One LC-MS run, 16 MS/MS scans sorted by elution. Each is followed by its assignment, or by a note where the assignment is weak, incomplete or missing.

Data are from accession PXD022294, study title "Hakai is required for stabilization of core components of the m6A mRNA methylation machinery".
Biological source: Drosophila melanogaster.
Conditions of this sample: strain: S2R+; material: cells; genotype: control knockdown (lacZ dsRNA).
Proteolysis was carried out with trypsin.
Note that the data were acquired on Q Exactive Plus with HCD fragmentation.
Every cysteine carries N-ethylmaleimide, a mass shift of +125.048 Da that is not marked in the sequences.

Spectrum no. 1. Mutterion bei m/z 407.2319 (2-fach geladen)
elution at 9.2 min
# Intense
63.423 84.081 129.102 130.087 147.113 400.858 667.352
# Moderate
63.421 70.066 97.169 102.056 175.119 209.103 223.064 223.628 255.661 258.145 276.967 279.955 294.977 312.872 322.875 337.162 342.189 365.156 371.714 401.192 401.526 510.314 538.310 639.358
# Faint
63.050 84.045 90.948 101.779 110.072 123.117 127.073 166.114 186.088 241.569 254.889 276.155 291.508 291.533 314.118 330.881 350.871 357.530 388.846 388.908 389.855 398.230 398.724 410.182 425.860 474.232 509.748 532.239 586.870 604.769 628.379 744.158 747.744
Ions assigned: 147.11 -> y1 | 276.16 -> y2 | 628.38 -> y5 | 371.71 -> y6^2 | 186.09 -> b2 | 342.19 -> b3 | 538.31 -> b5 | 667.35 -> b6 | 129.10 -> y1-H2O | 130.09 -> y1-NH3 | 258.15 -> y2-H2O | 510.31 -> a5 | 639.36 -> a6 | 398.23 -> p-H2O^2 | 398.72 -> p-NH3^2 | 70.07 -> immonium P | 84.05 -> immonium E-H2O | 84.08 -> immonium K-NH3 | 102.06 -> immonium E
Best match: ANRPVEK [strong]
Formula: C34H60N12O11; Theoretical neutral mass: 812.4505 Da; Error: -1.5 ppm; Matched intensity: 42%; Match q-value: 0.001; Measured neutral mass: 812.449 Da

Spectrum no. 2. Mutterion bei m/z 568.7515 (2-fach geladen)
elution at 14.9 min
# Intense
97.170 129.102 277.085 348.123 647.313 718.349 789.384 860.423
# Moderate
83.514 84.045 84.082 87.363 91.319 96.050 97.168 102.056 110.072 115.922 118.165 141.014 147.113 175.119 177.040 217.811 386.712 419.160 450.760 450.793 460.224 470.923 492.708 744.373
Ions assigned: 175.12 -> y1 | 647.31 -> y7 | 718.35 -> y8 | 789.38 -> y9 | 860.42 -> y10 | 277.09 -> b2 | 348.12 -> b3 | 419.16 -> b4 | 84.05 -> immonium E-H2O | 102.06 -> immonium E
Best match: M[Oxidation]EAAASGGAAER [strong]
Formula: C43H73N15O19S; Theoretical neutral mass: 1135.4928 Da; Error: -3.8 ppm; Matched intensity: 44%; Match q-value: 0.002; Measured neutral mass: 1135.488 Da

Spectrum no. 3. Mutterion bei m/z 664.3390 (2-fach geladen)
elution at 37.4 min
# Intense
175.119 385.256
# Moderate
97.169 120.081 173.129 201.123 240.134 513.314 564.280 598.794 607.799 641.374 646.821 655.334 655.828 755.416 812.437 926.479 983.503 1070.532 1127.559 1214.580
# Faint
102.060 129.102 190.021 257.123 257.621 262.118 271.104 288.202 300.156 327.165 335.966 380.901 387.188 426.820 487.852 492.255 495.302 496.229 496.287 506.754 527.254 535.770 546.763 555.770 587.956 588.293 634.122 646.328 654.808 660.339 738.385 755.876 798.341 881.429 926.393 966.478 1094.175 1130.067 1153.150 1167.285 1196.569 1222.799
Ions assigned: 175.12 -> y1 | 288.20 -> y2 | 385.26 -> y3 | 513.31 -> y4 | 641.37 -> y5 | 755.42 -> y6 | 812.44 -> y7 | 926.48 -> y8 | 983.50 -> y9 | 492.26 -> y9^2 | 1070.53 -> y10 | 535.77 -> y10^2 | 1127.56 -> y11 | 564.28 -> y11^2 | 1214.58 -> y12 | 607.80 -> y12^2 | 201.12 -> b2 | 495.30 -> y4-H2O | 496.29 -> y4-NH3 | 738.39 -> y6-NH3 | 966.48 -> y9-NH3 | 527.25 -> y10-NH3^2 | 555.77 -> y11-NH3^2 | 1196.57 -> y12-H2O | 598.79 -> y12-H2O^2 | 240.13 -> b3-H2O | 327.17 -> b4-H2O | 798.34 -> b9-NH3 | 926.39 -> b10-NH3 | 173.13 -> a2 | 655.33 -> p-H2O^2 | 655.83 -> p-NH3^2 | 257.12 -> int(QQ)
Best match: LSGSGNGNQQPLR [very strong]
Formula: C53H90N20O20; Theoretical neutral mass: 1326.6640 Da; Error: -0.4 ppm; Matched intensity: 73%; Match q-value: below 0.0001; Measured neutral mass: 1326.663 Da

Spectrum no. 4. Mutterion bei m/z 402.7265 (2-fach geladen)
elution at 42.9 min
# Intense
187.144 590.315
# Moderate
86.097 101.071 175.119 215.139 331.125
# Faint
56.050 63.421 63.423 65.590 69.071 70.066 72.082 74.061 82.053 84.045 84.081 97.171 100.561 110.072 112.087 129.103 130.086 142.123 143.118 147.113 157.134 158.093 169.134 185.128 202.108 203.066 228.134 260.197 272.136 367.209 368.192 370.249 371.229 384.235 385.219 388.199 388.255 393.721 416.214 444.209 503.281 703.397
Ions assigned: 147.11 -> y1 | 260.20 -> y2 | 503.28 -> y4 | 590.32 -> y5 | 703.40 -> y6 | 215.14 -> b2 | 416.21 -> b4 | 129.10 -> y1-H2O | 130.09 -> y1-NH3 | 371.23 -> y3-H2O | 74.06 -> a1 | 187.14 -> a2 | 393.72 -> p-H2O^2 | 331.13 -> int(SNE) | 444.21 -> int(LSNE) | 84.05 -> immonium E-H2O | 84.08 -> immonium K-NH3 | 86.10 -> immonium L/I
Best match: TLSNELK [very strong]
Formula: C34H61N9O13; Theoretical neutral mass: 803.4389 Da; Error: -0.5 ppm; Matched intensity: 68%; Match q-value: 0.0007; Measured neutral mass: 803.438 Da

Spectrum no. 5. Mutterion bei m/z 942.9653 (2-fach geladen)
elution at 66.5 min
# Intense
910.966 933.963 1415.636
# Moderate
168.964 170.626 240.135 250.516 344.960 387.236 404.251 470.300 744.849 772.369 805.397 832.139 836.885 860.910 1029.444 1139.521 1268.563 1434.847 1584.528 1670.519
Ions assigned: 404.25 -> y3 | 1139.52 -> y10 | 1268.56 -> y11 | 1415.64 -> y12 | 772.37 -> y13^2 | 836.89 -> y14^2 | 470.30 -> b4 | 805.40 -> b14^2 | 860.91 -> b15-H2O^2 | 910.97 -> p-CH4SO^2 | 933.96 -> p-H2O^2
Best match: LVEKFEAAM[Oxidation]TSEEKEK [strong]
Formula: C81H133N19O30S; Theoretical neutral mass: 1883.9186 Da; Error: -1.4 ppm; Matched intensity: 60%; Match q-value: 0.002; Measured neutral mass: 1883.916 Da

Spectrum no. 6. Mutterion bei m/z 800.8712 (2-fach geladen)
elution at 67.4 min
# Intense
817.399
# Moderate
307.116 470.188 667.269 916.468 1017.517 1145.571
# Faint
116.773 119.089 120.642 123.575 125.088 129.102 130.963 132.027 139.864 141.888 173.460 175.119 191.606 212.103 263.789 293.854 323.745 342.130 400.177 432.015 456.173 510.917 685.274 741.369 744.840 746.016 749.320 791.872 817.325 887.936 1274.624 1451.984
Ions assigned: 175.12 -> y1 | 817.40 -> y7 | 916.47 -> y8 | 1017.52 -> y9 | 1145.57 -> y10 | 1274.62 -> y11 | 212.10 -> b2 | 456.17 -> b4 | 685.27 -> b6 | 667.27 -> b6-H2O | 791.87 -> p-H2O^2 | 342.13 -> int(PDE) | 470.19 -> int(PDEQ)
Best match: NPDEQTVPAQMSQR [very strong]
Formula: C64H105N21O25S; Theoretical neutral mass: 1599.7311 Da; Error: -2.0 ppm; Matched intensity: 63%; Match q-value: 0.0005; Measured neutral mass: 1599.728 Da

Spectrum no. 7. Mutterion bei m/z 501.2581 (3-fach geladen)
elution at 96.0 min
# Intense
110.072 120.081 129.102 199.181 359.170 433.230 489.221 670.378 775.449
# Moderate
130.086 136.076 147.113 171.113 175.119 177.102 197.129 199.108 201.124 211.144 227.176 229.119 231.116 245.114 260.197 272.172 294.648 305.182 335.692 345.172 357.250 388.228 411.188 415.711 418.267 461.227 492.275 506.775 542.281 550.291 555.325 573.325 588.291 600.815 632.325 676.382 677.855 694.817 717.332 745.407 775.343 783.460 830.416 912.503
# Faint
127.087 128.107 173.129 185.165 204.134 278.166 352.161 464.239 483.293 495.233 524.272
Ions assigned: 147.11 -> y1 | 204.13 -> y2 | 305.18 -> y3 | 418.27 -> y4 | 555.33 -> y5 | 278.17 -> y5^2 | 506.78 -> y10^2 | 550.29 -> y11^2 | 600.82 -> y12^2 | 433.23 -> y13^3 | 677.86 -> y14^2 | 129.10 -> y1-H2O | 130.09 -> y1-NH3 | 201.12 -> y4-NH3^2 | 177.10 -> a2 | 110.07 -> immonium H | 120.08 -> immonium F
Best match: FGPTSGGTEIHITGK [very strong]
Formula: C66H104N18O22; Theoretical neutral mass: 1500.7573 Da; Error: -3.2 ppm; Matched intensity: 30%; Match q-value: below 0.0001; Measured neutral mass: 1500.752 Da
Probably co-isolated: HDVHVELPPSELK, charge 3, m/z 500.60; its peaks: 260.20 -> y2 | 352.16 -> b3 | 489.22 -> b4 | 573.33 -> y5 | 588.29 -> b5 | 670.38 -> y6 | 717.33 -> b6 | 783.46 -> y7 | 830.42 -> b7 | 912.50 -> y8

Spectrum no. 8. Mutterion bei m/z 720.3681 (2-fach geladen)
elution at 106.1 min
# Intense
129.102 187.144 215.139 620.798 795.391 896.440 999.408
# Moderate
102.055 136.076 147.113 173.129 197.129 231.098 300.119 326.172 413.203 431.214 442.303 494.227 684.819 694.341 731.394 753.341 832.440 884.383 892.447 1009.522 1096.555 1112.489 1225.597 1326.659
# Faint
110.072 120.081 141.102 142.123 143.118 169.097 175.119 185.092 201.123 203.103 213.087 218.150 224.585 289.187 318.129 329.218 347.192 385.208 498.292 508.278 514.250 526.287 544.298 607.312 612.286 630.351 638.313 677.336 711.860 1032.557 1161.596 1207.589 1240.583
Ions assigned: 147.11 -> y1 | 347.19 -> y3 | 494.23 -> y4 | 607.31 -> y5 | 694.34 -> y6 | 795.39 -> y7 | 896.44 -> y8 | 1009.52 -> y9 | 1096.56 -> y10 | 1225.60 -> y11 | 215.14 -> b2 | 431.21 -> b4 | 544.30 -> b5 | 129.10 -> y1-H2O | 731.39 -> y7-CH4SO | 832.44 -> y8-CH4SO | 1032.56 -> y10-CH4SO | 1161.60 -> y11-CH4SO | 1207.59 -> y11-H2O | 197.13 -> b2-H2O | 326.17 -> b3-H2O | 413.20 -> b4-H2O | 526.29 -> b5-H2O | 187.14 -> a2 | 711.86 -> p-NH3^2 | 185.09 -> int(TT-H2O) | 203.10 -> int(TT) | 213.09 -> int(TE-H2O) | 231.10 -> int(TE) | 300.12 -> int(TES-H2O) | 318.13 -> int(TES) | 102.06 -> immonium E
Best match: ITESLTTSLM[Oxidation]AEK [very strong]
Formula: C60H106N14O24S; Theoretical neutral mass: 1438.7225 Da; Error: -0.6 ppm; Matched intensity: 65%; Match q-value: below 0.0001; Measured neutral mass: 1438.722 Da
Probably co-isolated: SLKIDMDGYEAAK, charge 2, m/z 720.86; its peaks: 201.12 -> b2 | 218.15 -> y2 | 289.19 -> y3 | 329.22 -> b3 | 442.30 -> b4 | 638.31 -> y6 | 753.34 -> y7 | 884.38 -> y8 | 999.41 -> y9 | 1112.49 -> y10 | 1240.58 -> y11

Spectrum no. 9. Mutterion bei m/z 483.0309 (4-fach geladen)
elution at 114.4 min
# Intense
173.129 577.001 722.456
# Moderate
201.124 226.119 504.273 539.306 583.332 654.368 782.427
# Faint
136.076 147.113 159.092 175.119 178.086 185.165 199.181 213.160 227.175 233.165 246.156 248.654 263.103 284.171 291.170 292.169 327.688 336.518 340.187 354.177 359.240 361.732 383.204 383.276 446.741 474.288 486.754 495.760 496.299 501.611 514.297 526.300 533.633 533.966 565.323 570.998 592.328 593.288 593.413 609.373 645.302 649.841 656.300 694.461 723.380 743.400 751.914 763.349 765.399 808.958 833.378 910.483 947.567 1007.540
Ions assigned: 175.12 -> y1 | 246.16 -> y2 | 359.24 -> y3 | 496.30 -> y4 | 248.65 -> y4^2 | 583.33 -> y5 | 292.17 -> y5^2 | 654.37 -> y6 | 327.69 -> y6^2 | 782.43 -> y7 | 910.48 -> y8 | 1007.54 -> y9 | 504.27 -> y9^2 | 336.52 -> y9^3 | 751.91 -> y13^2 | 501.61 -> y13^3 | 539.31 -> y14^3 | 577.00 -> y15^3 | 201.12 -> b2 | 565.32 -> y5-H2O | 765.40 -> y7-NH3 | 383.20 -> y7-NH3^2 | 446.74 -> y8-H2O^2 | 495.76 -> y9-NH3^2 | 743.40 -> y13-NH3^2 | 173.13 -> a2 | 199.18 -> int(II-CO) | 226.12 -> int(PQ) | 227.18 -> int(II) | 340.19 -> int(PLE) | 354.18 -> int(PQQ) | 383.28 -> int(IIR)
Best match: SIIIRPLEPQQASHLAR [very strong]
Formula: C85H145N27O24; Theoretical neutral mass: 1928.0956 Da; Error: -0.6 ppm; Matched intensity: 68%; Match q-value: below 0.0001; Measured neutral mass: 1928.094 Da

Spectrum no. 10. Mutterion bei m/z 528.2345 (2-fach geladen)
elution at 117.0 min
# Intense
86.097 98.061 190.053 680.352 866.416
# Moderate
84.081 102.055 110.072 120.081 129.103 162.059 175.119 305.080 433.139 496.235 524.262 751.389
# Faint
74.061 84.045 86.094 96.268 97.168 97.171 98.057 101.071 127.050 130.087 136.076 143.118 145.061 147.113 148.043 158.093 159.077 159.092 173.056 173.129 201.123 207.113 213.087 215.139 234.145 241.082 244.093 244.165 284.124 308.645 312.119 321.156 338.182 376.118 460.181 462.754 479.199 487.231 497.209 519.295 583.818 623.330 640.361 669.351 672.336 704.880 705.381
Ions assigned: 175.12 -> y1 | 338.18 -> y2 | 524.26 -> y3 | 623.33 -> y4 | 680.35 -> y5 | 751.39 -> y6 | 866.42 -> y7 | 190.05 -> b1 | 305.08 -> b2 | 376.12 -> b3 | 433.14 -> b4 | 158.09 -> y1-NH3 | 321.16 -> y2-NH3 | 241.08 -> b2-CH4SO | 312.12 -> b3-CH4SO | 162.06 -> a1 | 496.24 -> p-CH4SO^2 | 244.09 -> int(DAG) | 136.08 -> immonium Y | 159.09 -> immonium W
Best match: [Acetyl]-M[Oxidation]DAGVWYR [very strong]
Formula: C47H66N12O14S; Theoretical neutral mass: 1054.4542 Da; Error: +0.2 ppm; Matched intensity: 54%; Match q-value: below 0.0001; Measured neutral mass: 1054.454 Da

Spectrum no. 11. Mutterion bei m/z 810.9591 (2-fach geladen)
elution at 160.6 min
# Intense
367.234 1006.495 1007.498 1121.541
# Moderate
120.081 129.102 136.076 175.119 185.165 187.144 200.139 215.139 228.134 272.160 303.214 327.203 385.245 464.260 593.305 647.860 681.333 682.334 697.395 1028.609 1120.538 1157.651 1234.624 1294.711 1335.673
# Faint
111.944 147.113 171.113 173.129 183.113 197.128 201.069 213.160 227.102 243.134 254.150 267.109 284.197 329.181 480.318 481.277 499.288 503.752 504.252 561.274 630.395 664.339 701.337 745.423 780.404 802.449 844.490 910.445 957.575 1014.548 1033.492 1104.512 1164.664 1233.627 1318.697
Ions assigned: 175.12 -> y1 | 303.21 -> y2 | 630.40 -> y5 | 745.42 -> y6 | 844.49 -> y7 | 957.58 -> y8 | 1028.61 -> y9 | 1157.65 -> y10 | 1294.71 -> y11 | 647.86 -> y11^2 | 697.40 -> y12^2 | 228.13 -> b2 | 327.20 -> b3 | 464.26 -> b4 | 593.31 -> b5 | 664.34 -> b6 | 1318.70 -> b12 | 200.14 -> a2 | 802.45 -> p-NH3^2
Best match: NLVHEALVDVLDKR [very strong]
Formula: C71H121N21O22; Theoretical neutral mass: 1619.8995 Da; Error: +2.6 ppm; Matched intensity: 31%; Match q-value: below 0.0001; Measured neutral mass: 1619.904 Da
Probably co-isolated: IGITINPEVSFSGQR, charge 2, m/z 809.43; its peaks: 171.11 -> b2 | 284.20 -> b3 | 385.25 -> b4 | 681.33 -> y6 | 780.40 -> y7 | 1006.50 -> y9 | 1120.54 -> y10 | 1233.63 -> y11

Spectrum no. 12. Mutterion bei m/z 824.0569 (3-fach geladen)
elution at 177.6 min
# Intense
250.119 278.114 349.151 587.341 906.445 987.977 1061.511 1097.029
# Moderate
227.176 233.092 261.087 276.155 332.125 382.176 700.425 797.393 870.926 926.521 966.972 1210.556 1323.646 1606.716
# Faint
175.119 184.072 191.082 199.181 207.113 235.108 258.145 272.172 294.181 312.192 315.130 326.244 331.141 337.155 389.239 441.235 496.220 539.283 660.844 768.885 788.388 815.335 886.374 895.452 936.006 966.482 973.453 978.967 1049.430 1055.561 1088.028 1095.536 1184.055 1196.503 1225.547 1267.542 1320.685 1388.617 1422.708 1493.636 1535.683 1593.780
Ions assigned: 276.16 -> y2 | 389.24 -> y3 | 587.34 -> y5 | 700.43 -> y6 | 926.52 -> y8 | 1055.56 -> y9 | 1320.69 -> y11 | 660.84 -> y11^2 | 768.89 -> y13^2 | 1593.78 -> y14 | 797.39 -> y14^2 | 870.93 -> y15^2 | 906.45 -> y16^2 | 987.98 -> y17^2 | 1061.51 -> y18^2 | 1097.03 -> y19^2 | 278.11 -> b2 | 349.15 -> b3 | 496.22 -> b4 | 258.15 -> y2-H2O | 788.39 -> y14-H2O^2 | 978.97 -> y17-H2O^2 | 1088.03 -> y19-H2O^2 | 261.09 -> b2-NH3 | 331.14 -> b3-H2O | 332.13 -> b3-NH3 | 250.12 -> a2 | 207.11 -> int(YA-CO) | 235.11 -> int(YA) | 294.18 -> int(LPT-H2O) | 312.19 -> int(LPT) | 382.18 -> int(YAF) | 441.24 -> int(ELPT)
Best match: NYAFYAFGTDHQEPELPTIEK [very strong]
Formula: C114H160N26O36; Theoretical neutral mass: 2469.1489 Da; Error: +0.0 ppm; Matched intensity: 77%; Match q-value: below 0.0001; Measured neutral mass: 2469.149 Da

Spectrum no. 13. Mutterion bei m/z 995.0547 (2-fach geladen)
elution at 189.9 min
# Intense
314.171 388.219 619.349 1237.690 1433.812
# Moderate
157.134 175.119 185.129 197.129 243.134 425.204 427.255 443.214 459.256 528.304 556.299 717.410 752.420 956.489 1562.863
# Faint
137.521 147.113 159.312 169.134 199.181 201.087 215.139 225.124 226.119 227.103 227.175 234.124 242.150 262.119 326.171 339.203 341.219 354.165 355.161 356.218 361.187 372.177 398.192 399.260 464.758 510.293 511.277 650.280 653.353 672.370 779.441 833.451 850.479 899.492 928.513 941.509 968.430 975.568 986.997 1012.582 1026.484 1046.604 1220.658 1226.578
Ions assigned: 147.11 -> y1 | 388.22 -> y4 | 459.26 -> y5 | 672.37 -> y7 | 899.49 -> y9 | 1012.58 -> y10 | 1237.69 -> y12 | 619.35 -> y12^2 | 1433.81 -> y14 | 717.41 -> y14^2 | 1562.86 -> y15 | 185.13 -> b2 | 314.17 -> b3 | 427.26 -> b4 | 556.30 -> b5 | 653.35 -> b6 | 752.42 -> b7 | 1220.66 -> y12-NH3 | 157.13 -> a2 | 399.26 -> a4 | 528.30 -> a5 | 169.13 -> int(PV-CO) | 197.13 -> int(PV) | 215.14 -> int(LE-CO) | 225.12 -> int(LE-H2O) | 226.12 -> int(PQ) | 227.10 -> int(EP) | 242.15 -> int(QL) | 243.13 -> int(LE) | 326.17 -> int(EPV) | 339.20 -> int(PQL) | 341.22 -> int(LNL) | 354.17 -> int(ELE-H2O) | 356.22 -> int(LEL) | 372.18 -> int(ELE)
Best match: ALELEPVPQLNLNVAPGSK [very strong]
Formula: C89H149N23O28; Theoretical neutral mass: 1988.0942 Da; Error: +0.3 ppm; Matched intensity: 75%; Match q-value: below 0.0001; Measured neutral mass: 1988.095 Da

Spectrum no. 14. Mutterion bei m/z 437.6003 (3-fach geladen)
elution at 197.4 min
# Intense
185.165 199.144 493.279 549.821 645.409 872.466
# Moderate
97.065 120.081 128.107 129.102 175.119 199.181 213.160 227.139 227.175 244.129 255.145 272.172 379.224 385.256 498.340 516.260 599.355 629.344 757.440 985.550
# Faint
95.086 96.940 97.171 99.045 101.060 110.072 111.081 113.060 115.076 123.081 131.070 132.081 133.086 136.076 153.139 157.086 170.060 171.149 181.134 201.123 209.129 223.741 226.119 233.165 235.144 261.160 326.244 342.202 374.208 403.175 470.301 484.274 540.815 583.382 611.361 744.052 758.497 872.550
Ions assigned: 175.12 -> y1 | 403.18 -> y2 | 516.26 -> y3 | 629.34 -> y4 | 757.44 -> y5 | 379.22 -> y5^2 | 872.47 -> y6 | 985.55 -> y7 | 493.28 -> y7^2 | 549.82 -> y8^2 | 599.36 -> y9^2 | 213.16 -> b2 | 326.24 -> b3 | 484.27 -> y7-H2O^2 | 540.82 -> y8-H2O^2 | 185.17 -> a2 | 199.18 -> int(LL-CO) | 227.18 -> int(LL) | 244.13 -> int(DK) | 342.20 -> int(LLD) | 470.30 -> int(LLDK)
Best match: LVLLDKLLCR [very strong]
Formula: C60H107N15O15S; Theoretical neutral mass: 1309.7792 Da; Error: -0.1 ppm; Matched intensity: 51%; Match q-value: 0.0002; Measured neutral mass: 1309.779 Da

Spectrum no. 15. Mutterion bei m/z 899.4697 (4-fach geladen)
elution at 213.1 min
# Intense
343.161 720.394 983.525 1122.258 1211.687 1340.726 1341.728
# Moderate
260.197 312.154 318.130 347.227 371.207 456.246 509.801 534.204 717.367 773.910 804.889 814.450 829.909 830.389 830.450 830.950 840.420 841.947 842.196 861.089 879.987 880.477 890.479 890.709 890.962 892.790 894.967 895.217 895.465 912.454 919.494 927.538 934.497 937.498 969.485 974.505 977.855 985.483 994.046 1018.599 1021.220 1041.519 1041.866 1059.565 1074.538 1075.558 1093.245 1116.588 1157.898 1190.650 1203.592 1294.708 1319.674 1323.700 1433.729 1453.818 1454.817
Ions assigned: 260.20 -> y2 | 347.23 -> y3 | 720.39 -> y6 | 1018.60 -> y9 | 509.80 -> y9^2 | 1190.65 -> y11 | 1319.67 -> y12 | 1433.73 -> y13 | 717.37 -> y13^2 | 773.91 -> y14^2 | 830.45 -> y15^2 | 879.99 -> y16^2 | 937.50 -> y17^2 | 994.05 -> y18^2 | 934.50 -> y25^3 | 983.53 -> y26^3 | 1021.22 -> y27^3 | 1059.57 -> y28^3 | 1093.25 -> y29^3 | 1122.26 -> y30^3 | 841.95 -> y30^4 | 318.13 -> b3 | 534.20 -> b5 | 804.89 -> b14^2 | 1116.59 -> y10-NH3 | 894.97 -> p-H2O^4 | 895.22 -> p-NH3^4 | 343.16 -> int(GDGL) | 830.95 -> y15^2 isotope | 842.20 -> y30^4 isotope | 895.47 -> p-NH3^4 isotope
Best match: TESTDIFSNEKDKLLDVLLNEGDGLKPFESLK [very strong]
Formula: C159H256N38O56; Theoretical neutral mass: 3593.8352 Da; Error: +4.0 ppm; Matched intensity: 57%; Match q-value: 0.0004; Measured neutral mass: 3593.850 Da

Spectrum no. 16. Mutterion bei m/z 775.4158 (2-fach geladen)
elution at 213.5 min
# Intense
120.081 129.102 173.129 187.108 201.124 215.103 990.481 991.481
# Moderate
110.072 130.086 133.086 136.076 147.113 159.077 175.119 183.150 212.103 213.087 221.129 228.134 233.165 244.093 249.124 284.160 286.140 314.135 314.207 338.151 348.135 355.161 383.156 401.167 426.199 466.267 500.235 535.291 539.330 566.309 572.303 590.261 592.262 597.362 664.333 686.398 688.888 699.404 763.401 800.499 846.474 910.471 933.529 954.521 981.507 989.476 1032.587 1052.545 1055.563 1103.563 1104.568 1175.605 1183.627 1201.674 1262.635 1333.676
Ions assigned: 147.11 -> y1 | 933.53 -> y8 | 1032.59 -> y9 | 129.10 -> y1-H2O | 130.09 -> y1-NH3 | 1201.67 -> y11-NH3 | 213.09 -> b2-H2O | 314.14 -> b3-H2O | 401.17 -> b4-H2O | 500.24 -> b5-H2O | 120.08 -> immonium F
Best match: [Acetyl]-STTSVVQQFVNGLK [weak]
Measured neutral mass: 1548.817 Da
Probably co-isolated: SLISTITDENEAAAFVEM[Oxidation]LQK, charge 3, m/z 776.06; its peaks: 201.12 -> b2 | 314.21 -> b3 | 535.29 -> y4 | 664.33 -> y5 | 763.40 -> y6 | 910.47 -> y7 | 981.51 -> y8 | 1052.55 -> y9